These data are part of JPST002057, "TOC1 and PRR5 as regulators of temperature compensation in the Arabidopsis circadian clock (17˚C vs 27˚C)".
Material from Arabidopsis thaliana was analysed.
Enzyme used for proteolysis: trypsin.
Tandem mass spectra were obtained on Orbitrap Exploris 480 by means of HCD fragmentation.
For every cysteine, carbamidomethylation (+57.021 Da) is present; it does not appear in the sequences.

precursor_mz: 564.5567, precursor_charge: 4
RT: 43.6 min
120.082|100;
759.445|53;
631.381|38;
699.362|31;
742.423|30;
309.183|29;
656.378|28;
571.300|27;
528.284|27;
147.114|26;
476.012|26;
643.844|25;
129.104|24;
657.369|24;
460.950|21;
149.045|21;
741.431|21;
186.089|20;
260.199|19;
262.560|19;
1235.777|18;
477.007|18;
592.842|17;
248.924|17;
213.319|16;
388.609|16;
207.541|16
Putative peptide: KKGENVLNEEAGQVQTGNVLK, probability 0.90
Theoretical neutral mass: 2254.1917 Da; Error: +2.6 ppm; Intensity explained: 44%; Cleavages seen: 8 of 20; Stretches of unproven order: G3-V6, L7-E10, A11-Q13, T16-V19
Ions assigned:
- 759.45: y7
- 631.38: y6
- 699.36: b13 2+
- 742.42: y7-NH3
- 656.38: b6
- 571.30: b10 2+
- 147.11: y1
- 129.10: b2 2+
- 741.43: y7-H2O
- 186.09: internal GQ
- 260.20: y2